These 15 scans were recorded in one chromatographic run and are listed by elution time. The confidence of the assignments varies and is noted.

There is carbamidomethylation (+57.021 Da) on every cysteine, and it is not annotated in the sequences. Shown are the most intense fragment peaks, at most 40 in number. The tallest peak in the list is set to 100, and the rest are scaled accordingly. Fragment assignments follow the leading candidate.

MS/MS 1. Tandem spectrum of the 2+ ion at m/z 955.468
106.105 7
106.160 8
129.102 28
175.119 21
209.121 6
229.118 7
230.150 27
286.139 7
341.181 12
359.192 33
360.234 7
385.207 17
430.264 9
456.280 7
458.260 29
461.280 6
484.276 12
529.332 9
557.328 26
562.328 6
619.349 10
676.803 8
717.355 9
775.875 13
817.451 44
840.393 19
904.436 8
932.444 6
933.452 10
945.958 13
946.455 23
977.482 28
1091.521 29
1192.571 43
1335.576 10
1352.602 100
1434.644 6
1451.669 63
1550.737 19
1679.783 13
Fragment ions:
* 175.119 = y1 +R
* 360.234 = y3 +GK
* 461.280 = y4 +T
* 562.328 = y5 +T
* 619.349 = y6 +G
* 817.451 = y8 +PT
* 977.482 = y9 +C
* 1091.521 = y10 +N
* 1192.571 = y11 +T
* 1352.602 = y12 +C
* 676.803 = y12^2
* 1451.669 = y13 +V
* 1550.737 = y14 +V
* 775.875 = y14^2
* 1679.783 = y15 +E
* 840.393 = y15^2
* 904.436 = y16^2 +K
* 230.150 = b2 +TK
* 359.192 = b3 +E
* 458.260 = b4 +V
* 557.328 = b5 +V
* 717.355 = b6 +C
* 932.444 = b8 +TN
* 1335.576 = y12-17
* 1434.644 = y13-17
* 341.181 = b3-18
* 430.264 = a4
* 529.332 = a5
* 945.958 = prec-18^2
* 946.455 = prec-17^2
* 229.118 = internal EV
* 456.280 = internal KEVV
* 933.452 = b8+i
Top candidate: TKEVVCTNCPTGTTGKR picked at isotope +1
Posterior probability: 99%
Matched intensity: 89%
Source protein: Laminin subunit gamma-1 (LAMC1, P11047)

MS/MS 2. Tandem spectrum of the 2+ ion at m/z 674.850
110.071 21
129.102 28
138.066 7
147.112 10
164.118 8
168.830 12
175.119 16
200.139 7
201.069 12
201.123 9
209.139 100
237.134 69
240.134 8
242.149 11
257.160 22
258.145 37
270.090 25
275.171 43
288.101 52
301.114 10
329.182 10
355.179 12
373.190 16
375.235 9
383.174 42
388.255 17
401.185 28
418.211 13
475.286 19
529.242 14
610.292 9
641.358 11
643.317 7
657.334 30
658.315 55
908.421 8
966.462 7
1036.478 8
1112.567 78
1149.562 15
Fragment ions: no assignments
Top candidate: no reliable match

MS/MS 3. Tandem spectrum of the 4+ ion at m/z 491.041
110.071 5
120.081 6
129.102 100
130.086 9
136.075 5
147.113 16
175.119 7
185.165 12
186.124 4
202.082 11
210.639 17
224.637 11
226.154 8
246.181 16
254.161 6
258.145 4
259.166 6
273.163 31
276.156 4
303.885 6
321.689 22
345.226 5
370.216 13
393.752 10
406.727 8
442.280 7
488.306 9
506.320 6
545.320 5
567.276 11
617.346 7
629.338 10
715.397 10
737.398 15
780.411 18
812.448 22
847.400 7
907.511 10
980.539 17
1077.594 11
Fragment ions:
* 147.113 = y1 +K
* 246.181 = y2 +V
* 715.397 = y6
* 812.448 = y7 +P
* 406.727 = y7^2
* 980.539 = y9 +PA
* 1077.594 = y10 +P
* 345.226 = b6^2
* 393.752 = b7^2 +P
* 442.280 = b8^2 +P
* 907.511 = b17^2
* 129.102 = y1-18
* 130.086 = y1-17
* 545.320 = internal PRPPP
* 567.276 = internal PPKED
Top candidate: LKPRPPPPPPAPPKEDVK picked at isotope +1
Posterior probability: 90%
Matched intensity: 51%
Source protein: Titin (TTN, Q8WZ42)

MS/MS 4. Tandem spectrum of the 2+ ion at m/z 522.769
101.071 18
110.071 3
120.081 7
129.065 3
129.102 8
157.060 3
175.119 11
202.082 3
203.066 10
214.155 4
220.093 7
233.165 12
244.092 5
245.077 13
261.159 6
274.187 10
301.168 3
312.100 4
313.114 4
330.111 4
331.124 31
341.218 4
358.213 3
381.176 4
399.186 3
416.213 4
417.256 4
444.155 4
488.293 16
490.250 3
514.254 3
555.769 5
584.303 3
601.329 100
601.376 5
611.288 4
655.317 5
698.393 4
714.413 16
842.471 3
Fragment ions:
* 175.119 = y1 +R
* 274.187 = y2 +V
* 601.329 = y5 +PTE
* 301.168 = y5^2
* 714.413 = y6 +I
* 842.471 = y7 +Q
* 203.066 = b2 +SN[Deamidated]
* 331.124 = b3 +Q
* 584.303 = y5-17
* 313.114 = b3-18
* 514.254 = prec-17^2
* 244.092 = internal N[Deamidated]Q
* 101.071 = imm Q
Top candidate: SN[Deamidated]QIPTEVR
Posterior probability: 98%
Matched intensity: 60%
Source protein: FUN14 domain-containing protein 2 (FUNDC2, Q9BWH2)

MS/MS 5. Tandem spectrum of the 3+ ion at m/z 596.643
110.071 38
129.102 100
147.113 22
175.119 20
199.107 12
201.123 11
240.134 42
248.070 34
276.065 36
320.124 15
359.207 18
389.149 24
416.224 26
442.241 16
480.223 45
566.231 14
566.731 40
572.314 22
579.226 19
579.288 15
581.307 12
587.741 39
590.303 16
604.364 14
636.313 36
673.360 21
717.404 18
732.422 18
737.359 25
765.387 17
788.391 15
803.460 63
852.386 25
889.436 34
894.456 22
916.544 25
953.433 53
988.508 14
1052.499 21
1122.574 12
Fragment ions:
* 175.119 = y1 +R
* 480.223 = y4 +GM[Oxidation]T
* 579.288 = y5 +V
* 636.313 = y6 +G
* 737.359 = y7 +T
* 852.386 = y8 +D
* 953.433 = y9 +T
* 1052.499 = y10 +V
* 765.387 = y14^2
* 416.224 = y4-64
* 572.314 = y6-64
* 673.360 = y7-64
* 788.391 = y8-64
* 889.436 = y9-64
* 988.508 = y10-64
* 240.134 = b2-18
* 717.404 = b6-18
* 359.207 = b6-18^2
* 590.303 = prec-18^3
* 110.071 = imm H
Top candidate: EKNLLHVTDTGVGM[Oxidation]TR picked at isotope +1
Posterior probability: 99%
Matched intensity: 49%
Source protein: Endoplasmin (HSP90B1, P14625)

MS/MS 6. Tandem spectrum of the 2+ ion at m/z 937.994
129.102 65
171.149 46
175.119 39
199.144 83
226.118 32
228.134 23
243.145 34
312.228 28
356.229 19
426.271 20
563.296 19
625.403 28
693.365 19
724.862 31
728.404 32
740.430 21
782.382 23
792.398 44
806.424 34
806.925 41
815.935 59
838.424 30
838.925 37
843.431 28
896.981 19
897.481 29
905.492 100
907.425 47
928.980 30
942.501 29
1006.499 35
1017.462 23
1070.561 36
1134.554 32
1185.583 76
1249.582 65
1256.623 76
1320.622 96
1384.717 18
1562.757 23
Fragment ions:
* 175.119 = y1 +R
* 563.296 = y4 +QLM[Oxidation]
* 792.398 = y6 +TQ
* 907.425 = y7 +D
* 1006.499 = y8 +V
* 1134.554 = y9 +Q
* 1249.582 = y10 +D
* 1320.622 = y11 +A
* 724.862 = y12^2 +K
* 1562.757 = y13 +N
* 838.424 = y14^2 +L
* 199.144 = b2 +VV
* 312.228 = b3 +L
* 426.271 = b4 +N
* 625.403 = b6 +KA
* 740.430 = b7 +D
* 728.404 = y6-64
* 843.431 = y7-64
* 942.501 = y8-64
* 1070.561 = y9-64
* 1185.583 = y10-64
* 1256.623 = y11-64
* 1384.717 = y12-64
* 806.424 = y14-64^2
* 171.149 = a2
* 905.492 = prec-64^2
* 928.980 = prec-17^2
* 228.134 = internal LN
* 243.145 = internal NK
* 356.229 = internal LNK
* 806.925 = y14-64^2+i
* 838.925 = y14^2+i
Top candidate: VVLNKADQVDTQQLM[Oxidation]R picked at isotope +1
Posterior probability: 99%
Matched intensity: 83%
Source protein: EH domain-containing protein 4 (EHD4, Q9H223)

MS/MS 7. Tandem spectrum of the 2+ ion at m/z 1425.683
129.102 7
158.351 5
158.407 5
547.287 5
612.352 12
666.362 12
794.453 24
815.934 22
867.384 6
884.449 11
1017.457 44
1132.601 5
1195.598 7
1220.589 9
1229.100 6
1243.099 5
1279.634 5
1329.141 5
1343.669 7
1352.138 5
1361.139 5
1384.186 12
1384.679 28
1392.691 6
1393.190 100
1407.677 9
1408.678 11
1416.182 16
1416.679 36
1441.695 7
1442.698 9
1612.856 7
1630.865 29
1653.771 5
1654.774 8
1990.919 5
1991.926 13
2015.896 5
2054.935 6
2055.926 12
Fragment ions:
* 867.384 = y7
* 1195.598 = y10 +LSK
* 1407.677 = y12 +PD
* 2054.935 = y17
* 666.362 = b5
* 794.453 = b6 +K
* 1441.695 = b11
* 1653.771 = b13 +PD
* 129.102 = y1-18
* 1990.919 = y17-64
* 1392.691 = prec-64^2
* 1416.182 = prec-17^2
* 1393.190 = prec-64^2+i
* 1408.678 = y12+i
* 1416.679 = prec-17^2+i
* 1442.698 = b11+i
* 1654.774 = b13+i
* 1991.926 = y17-64+i
* 2055.926 = y17+i
Top candidate: FKLNYKPEEEYPDLSKHNNHM[Oxidation]AK picked at isotope +2
Posterior probability: 50%
Competing matches: something unlisted, 50%

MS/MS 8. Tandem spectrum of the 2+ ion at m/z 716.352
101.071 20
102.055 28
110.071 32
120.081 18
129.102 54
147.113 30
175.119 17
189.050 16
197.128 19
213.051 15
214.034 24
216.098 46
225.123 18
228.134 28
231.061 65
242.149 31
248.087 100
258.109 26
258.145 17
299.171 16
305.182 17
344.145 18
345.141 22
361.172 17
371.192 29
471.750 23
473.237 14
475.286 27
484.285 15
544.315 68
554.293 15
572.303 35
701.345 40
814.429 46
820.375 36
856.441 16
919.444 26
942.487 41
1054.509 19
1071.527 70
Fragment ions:
* 248.087 = y2 +ND
* 361.172 = y3 +L
* 216.098 = b2 +TN
* 345.141 = b3 +E
* 473.237 = b4 +K
* 572.303 = b5 +V
* 701.345 = b6 +E
* 814.429 = b7 +L
* 942.487 = b8 +Q
* 471.750 = b8^2
* 1071.527 = b9 +E
* 231.061 = y2-17
* 344.145 = y3-17
* 554.293 = b5-18
* 1054.509 = b9-17
* 228.134 = internal LN
* 242.149 = internal LQ
* 258.109 = internal QE
* 258.145 = internal EK
* 371.192 = internal ELQ
* 101.071 = imm Q
* 102.055 = imm E
Top candidate: TNEKVELQELND
Posterior probability: 99%
Matched intensity: 62%
Termini: one end was not made by the enzyme

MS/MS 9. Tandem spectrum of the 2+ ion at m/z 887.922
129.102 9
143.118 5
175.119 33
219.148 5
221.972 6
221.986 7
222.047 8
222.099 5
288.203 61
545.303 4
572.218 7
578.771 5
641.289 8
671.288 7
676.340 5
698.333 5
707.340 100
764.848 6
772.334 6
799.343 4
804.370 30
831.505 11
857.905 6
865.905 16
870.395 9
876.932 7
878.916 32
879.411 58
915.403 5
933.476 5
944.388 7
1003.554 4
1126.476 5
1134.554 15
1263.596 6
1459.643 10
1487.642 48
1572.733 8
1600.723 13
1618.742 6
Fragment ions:
* 175.119 = y1 +R
* 288.203 = y2 +L
* 545.303 = y5 +GAE
* 676.340 = y6 +M
* 933.476 = y9 +GTV
* 1134.554 = y11 +SN
* 1263.596 = y12 +E
* 764.848 = y14^2 +D[Cation:Na]K
* 641.289 = b5
* 1487.642 = b14
* 1600.723 = b15 +L
* 671.288 = b13-17^2
* 219.148 = a2
* 1459.643 = a14
* 1572.733 = a15
* 878.916 = prec-18^2
* 879.411 = prec-17^2
Top candidate: VFDKESNGTVMGAELR plus a sodium ion in place of a proton (+21.982 Da), site not determined
Posterior probability: 90%
Source protein: Myosin light chain 4 (MYL4, P12829)

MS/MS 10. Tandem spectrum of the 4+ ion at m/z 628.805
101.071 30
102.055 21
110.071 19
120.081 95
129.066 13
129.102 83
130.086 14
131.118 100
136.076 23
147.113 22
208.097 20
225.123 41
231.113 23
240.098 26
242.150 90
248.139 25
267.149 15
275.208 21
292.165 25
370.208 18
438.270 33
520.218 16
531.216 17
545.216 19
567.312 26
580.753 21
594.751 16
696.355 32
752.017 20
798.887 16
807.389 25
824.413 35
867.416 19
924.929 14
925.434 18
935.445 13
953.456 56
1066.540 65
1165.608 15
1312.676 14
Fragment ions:
* 147.113 = y1 +K
* 275.208 = y2 +K
* 438.270 = y3 +Y
* 567.312 = y4 +E
* 696.355 = y5 +E
* 824.413 = y6 +Q
* 953.456 = y7 +E
* 1066.540 = y8 +L
* 1165.608 = y9 +V
* 1312.676 = y10 +F
* 798.887 = y12^2 +HM[Oxidation]
* 867.416 = y13^2 +H
* 924.929 = y14^2 +N[Deamidated]
* 242.150 = b2 +LQ
* 370.208 = b3 +Q
* 129.102 = y1-18
* 130.086 = y1-17
* 807.389 = y6-17
* 935.445 = y7-18
* 225.123 = b2-17
* 292.165 = internal YK
* 101.071 = imm Q
* 102.055 = imm E
* 110.071 = imm H
* 120.081 = imm F
* 136.076 = imm Y
* 925.434 = y14^2+i
Top candidate: LQQFFN[Deamidated]HHM[Oxidation]FVLEQEEYKK
Posterior probability: 90%
Matched intensity: 73%

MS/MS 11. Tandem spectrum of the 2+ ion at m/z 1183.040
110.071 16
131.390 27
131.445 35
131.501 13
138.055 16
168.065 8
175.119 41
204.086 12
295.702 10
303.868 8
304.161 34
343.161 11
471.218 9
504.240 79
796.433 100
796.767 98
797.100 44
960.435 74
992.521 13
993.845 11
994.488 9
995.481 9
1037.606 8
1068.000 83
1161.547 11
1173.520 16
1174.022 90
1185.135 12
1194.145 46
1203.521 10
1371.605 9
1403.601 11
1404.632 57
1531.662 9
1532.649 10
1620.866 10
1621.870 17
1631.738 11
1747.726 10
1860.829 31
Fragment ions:
* 175.119 = y1 +R
* 304.161 = y2 +E
* 504.240 = y4 +AE
* 343.161 = b3 +NDL
* 471.218 = b4 +Q
* 1173.520 = prec-17^2
* 1174.022 = prec-17^2+i
Top candidate: NDLQLQVQSETEN[Deamidated]LMDAEER picked at isotope +2
Posterior probability: 15%
Competing matches: NDLQLQVQ[Deamidated]SETENLMDAEER picked at isotope +2, 5%; KDSHSSSERFLEQSHSSMER picked at isotope +1, 5%; NDLQLQ[Deamidated]VQSETENLMDAEER picked at isotope +2, 5%; something unlisted, 70%

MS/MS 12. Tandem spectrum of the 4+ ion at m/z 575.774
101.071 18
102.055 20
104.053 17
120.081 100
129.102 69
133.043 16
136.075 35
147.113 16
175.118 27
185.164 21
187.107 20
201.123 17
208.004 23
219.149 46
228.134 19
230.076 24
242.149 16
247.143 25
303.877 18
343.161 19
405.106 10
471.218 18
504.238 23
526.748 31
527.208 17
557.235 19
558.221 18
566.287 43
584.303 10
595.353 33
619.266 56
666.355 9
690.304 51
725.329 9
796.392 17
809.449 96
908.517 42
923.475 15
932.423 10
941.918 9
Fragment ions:
* 175.118 = y1 +R
* 504.238 = y4 +AEE
* 619.266 = y5 +D
* 690.304 = y6 +A
* 230.076 = b2 +ND
* 343.161 = b3 +L
* 471.218 = b4 +Q
* 584.303 = b5 +L
* 566.287 = b5-18
* 101.071 = imm Q
* 102.055 = imm E
Top candidate: NDLQLQVQAEQDNLADAEER picked at isotope +1
Posterior probability: 85%
Competing matches: something unlisted, 15%
Matched intensity: 28%
Source protein: Myosin-7 (MYH7, P12883)

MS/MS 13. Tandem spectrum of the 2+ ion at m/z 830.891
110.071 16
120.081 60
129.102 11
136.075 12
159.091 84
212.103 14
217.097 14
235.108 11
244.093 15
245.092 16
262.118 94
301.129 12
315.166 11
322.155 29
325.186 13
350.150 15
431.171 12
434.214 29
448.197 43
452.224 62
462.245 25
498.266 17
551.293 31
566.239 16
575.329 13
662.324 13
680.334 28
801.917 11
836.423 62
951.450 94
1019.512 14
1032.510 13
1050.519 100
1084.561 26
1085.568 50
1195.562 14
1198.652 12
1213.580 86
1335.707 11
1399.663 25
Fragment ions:
* 315.166 = y3 +N[Ammonia-loss]AK
* 452.224 = y4 +H
* 551.293 = y5 +V
* 680.334 = y6 +E
* 836.423 = y8 +GV
* 951.450 = y9 +D
* 1050.519 = y10 +V
* 1213.580 = y11 +Y
* 1399.663 = y12 +W
* 262.118 = b2 +FN
* 448.197 = b3 +W
* 129.102 = y1-18
* 434.214 = y4-18
* 662.324 = y6-18
* 1032.510 = y10-18
* 1195.562 = y11-18
* 245.092 = b2-17
* 431.171 = b3-17
* 301.129 = internal NW
* 322.155 = internal WY-28
* 350.150 = internal WY
* 110.071 = imm H
* 120.081 = imm F
* 136.075 = imm Y
* 159.091 = imm W
Top candidate: FNWYVDGVEVHN[Ammonia-loss]AK
Posterior probability: 70%
Competing matches: something unlisted, 30%

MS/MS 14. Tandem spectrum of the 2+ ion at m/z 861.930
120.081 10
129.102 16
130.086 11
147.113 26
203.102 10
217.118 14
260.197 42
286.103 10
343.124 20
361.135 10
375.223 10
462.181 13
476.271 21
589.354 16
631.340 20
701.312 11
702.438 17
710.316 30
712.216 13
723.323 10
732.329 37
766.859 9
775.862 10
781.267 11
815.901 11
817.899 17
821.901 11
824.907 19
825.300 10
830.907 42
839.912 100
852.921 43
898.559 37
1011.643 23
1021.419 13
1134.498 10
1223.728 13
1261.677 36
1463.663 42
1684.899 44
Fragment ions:
* 147.113 = y1 +K
* 260.197 = y2 +L
* 375.223 = y3 +D
* 476.271 = y4 +T
* 589.354 = y5 +L
* 702.438 = y6 +L
* 898.559 = y8 +PV
* 1011.643 = y9 +L
* 1223.728 = y11 +PD
* 712.216 = b7
* 825.300 = b8 +L
* 1021.419 = b10 +PV
* 1134.498 = b11 +L
* 1463.663 = b14 +LTD
* 129.102 = y1-18
* 130.086 = y1-17
* 852.921 = prec-18^2
Top candidate: SSSGT[Phospho]PDLPVLLTDLK
Posterior probability: 35%
Competing matches: S[Phospho]SSGTPDLPVLLTDLK, 25%; SS[Phospho]SGTPDLPVLLTDLK, 20%; SSS[Phospho]GTPDLPVLLTDLK, 15%
Source protein: Aldehyde dehydrogenase 1A1 (ALDH1A1, P00352)

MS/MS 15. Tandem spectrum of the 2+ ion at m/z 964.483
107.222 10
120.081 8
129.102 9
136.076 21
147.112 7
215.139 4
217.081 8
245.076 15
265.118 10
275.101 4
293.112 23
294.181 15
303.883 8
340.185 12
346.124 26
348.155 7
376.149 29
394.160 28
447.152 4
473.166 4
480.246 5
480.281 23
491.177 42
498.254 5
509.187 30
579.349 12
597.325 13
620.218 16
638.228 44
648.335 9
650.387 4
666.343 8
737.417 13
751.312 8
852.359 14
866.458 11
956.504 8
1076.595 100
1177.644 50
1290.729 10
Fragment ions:
* 147.112 = y1 +K
* 294.181 = y2 +F
* 480.281 = y4 +SV
* 579.349 = y5 +V
* 650.387 = y6 +A
* 737.417 = y7 +S
* 866.458 = y8 +E
* 1076.595 = y10 +PI
* 1177.644 = y11 +T
* 1290.729 = y12 +L
* 293.112 = b2 +[Formyl]-TY
* 394.160 = b3 +T
* 509.187 = b4 +D
* 638.228 = b5 +E
* 751.312 = b6 +L
* 852.359 = b7 +T
* 129.102 = y1-18
* 275.101 = b2-18
* 376.149 = b3-18
* 491.177 = b4-18
* 620.218 = b5-18
* 265.118 = a2
* 215.139 = internal LT
* 217.081 = internal TD
* 245.076 = internal DE
* 340.185 = internal PIE
* 346.124 = internal TDE
* 498.254 = internal PIESA
* 597.325 = internal PIESAV
* 120.081 = imm F
* 136.076 = imm Y
Top candidate: [Formyl]-TYTDELTPIESAVSVFK
Posterior probability: 85%
Competing matches: something unlisted, 15%
Matched intensity: 91%
Source protein: NADH dehydrogenase [ubiquinone] iron-sulfur protein 3, mitochondrial (NDUFS3, O75489)

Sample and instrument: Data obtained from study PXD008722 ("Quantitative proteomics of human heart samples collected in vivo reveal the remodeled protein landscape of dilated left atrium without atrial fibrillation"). Biological source: Homo sapiens. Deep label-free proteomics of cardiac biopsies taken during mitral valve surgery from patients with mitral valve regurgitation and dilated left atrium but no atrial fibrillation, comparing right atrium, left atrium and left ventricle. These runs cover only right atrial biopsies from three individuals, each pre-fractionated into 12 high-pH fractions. Sample details: material: right atrium biopsy; clinical group: mitral valve regurgitation; fraction: 9. Proteolytic enzyme: trypsin. How were the spectra acquired? On Q Exactive, using HCD.